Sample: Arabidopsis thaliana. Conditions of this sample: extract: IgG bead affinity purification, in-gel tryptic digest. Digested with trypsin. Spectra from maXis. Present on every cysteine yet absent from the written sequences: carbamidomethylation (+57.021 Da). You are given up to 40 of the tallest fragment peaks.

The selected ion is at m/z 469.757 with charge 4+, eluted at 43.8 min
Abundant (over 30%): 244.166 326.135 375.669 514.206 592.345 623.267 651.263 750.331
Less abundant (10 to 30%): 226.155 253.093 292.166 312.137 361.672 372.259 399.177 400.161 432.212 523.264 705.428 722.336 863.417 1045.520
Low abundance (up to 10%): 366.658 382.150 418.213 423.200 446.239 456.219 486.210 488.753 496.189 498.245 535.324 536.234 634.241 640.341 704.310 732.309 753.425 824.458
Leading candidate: ILHHTIGLPDFSQELR 60%
Measured neutral mass: 1874.999 Da
Peak assignments: no ion series assigned